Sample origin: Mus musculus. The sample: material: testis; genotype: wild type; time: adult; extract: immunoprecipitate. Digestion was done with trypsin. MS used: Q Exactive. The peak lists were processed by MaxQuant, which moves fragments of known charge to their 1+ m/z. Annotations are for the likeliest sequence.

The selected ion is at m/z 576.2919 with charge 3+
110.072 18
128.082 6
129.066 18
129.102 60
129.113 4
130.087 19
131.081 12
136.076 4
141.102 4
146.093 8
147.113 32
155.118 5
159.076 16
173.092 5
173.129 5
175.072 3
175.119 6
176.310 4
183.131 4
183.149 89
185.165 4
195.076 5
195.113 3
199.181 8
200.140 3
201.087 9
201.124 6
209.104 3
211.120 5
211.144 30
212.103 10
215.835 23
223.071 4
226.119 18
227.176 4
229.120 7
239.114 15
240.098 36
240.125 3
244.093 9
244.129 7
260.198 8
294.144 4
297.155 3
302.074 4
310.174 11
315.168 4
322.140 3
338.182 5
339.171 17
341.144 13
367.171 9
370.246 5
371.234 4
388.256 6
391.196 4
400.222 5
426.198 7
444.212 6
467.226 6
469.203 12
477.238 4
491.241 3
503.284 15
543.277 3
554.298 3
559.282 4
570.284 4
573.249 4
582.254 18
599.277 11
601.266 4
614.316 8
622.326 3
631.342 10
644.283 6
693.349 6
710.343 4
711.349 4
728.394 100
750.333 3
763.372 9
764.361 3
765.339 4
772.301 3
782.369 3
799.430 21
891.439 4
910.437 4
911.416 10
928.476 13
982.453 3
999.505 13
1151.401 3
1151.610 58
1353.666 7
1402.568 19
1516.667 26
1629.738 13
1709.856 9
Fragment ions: [(129.102, "y1-H2O"), (130.087, "y1-NH3"), (147.113, "y1"), (239.114, "b2-H2O"), (240.098, "b2-NH3"), (260.198, "y2"), (297.155, "int. APQ"), (315.168, "int. DKA"), (338.182, "b3-H2O"), (339.171, "b3-NH3"), (341.144, "int. PQD"), (370.246, "y3-H2O"), (371.234, "y3-NH3"), (388.256, "y3"), (391.196, "b7-H2O++"), (400.222, "y7++"), (426.198, "int. EAPQ"), (444.212, "int. EDKA"), (467.226, "b4-H2O"), (469.203, "int. PQDQ"), (491.241, "b9-H2O++"), (503.284, "y4"), (570.284, "parent-H2O+++"), (582.254, "b5-H2O"), (614.316, "y5-NH3"), (631.342, "y5"), (710.343, "b6-H2O"), (728.394, "y6"), (782.369, "b7-NH3"), (799.430, "y7"), (910.437, "b8-H2O"), (911.416, "b8-NH3"), (928.476, "y8"), (982.453, "b9-NH3"), (999.505, "y9"), (1353.666, "y12-H2O")]
Peptide: QQVEDKAEAPQDQIK
Assignment confidence: 0.99
Lower-ranked matches: none close
Mods: none | Formula: C72H119N21O28 | Monoisotopic mass: 1725.8533 Da | Order not shown by the fragments: Q1-K6